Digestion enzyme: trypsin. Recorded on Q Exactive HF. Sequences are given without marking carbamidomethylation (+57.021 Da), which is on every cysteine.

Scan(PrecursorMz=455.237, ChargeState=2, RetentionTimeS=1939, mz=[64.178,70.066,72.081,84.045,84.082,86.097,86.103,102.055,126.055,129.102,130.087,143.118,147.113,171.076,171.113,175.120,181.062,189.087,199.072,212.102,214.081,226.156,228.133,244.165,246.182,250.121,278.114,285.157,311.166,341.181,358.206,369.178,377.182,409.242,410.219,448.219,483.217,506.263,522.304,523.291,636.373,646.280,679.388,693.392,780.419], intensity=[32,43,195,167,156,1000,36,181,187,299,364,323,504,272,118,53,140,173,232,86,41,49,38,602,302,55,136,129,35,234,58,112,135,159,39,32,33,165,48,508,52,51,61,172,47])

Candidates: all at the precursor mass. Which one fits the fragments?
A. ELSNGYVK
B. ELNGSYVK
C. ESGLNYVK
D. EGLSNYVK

Answer: C (ESGLNYVK). Count of matched b and y ions: 4 for A, 4 for B, 7 for C and 5 for D.

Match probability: 99%
Fragment assignments:
mz,ion
86.097,imm. L/I
523.291,y4
147.113,y1
130.087,y1-NH3
143.118,internal GL-CO
246.182,y2
129.102,y1-H2O
199.072,b2-H2O
72.081,imm. V
102.055,a1
189.087,a2
693.392,y6
84.045,imm. E-H2O
506.263,y4-NH3
409.242,y3
84.082,imm. K-NH3
278.114,internal NY
377.182,internal NYV
285.157,internal GLN
171.113,internal GL
369.178,b4-H2O
250.121,internal NY-CO
636.373,y5
646.280,b6-H2O
780.419,y7
228.133,internal LN
483.217,b5-H2O
448.219,internal GLNY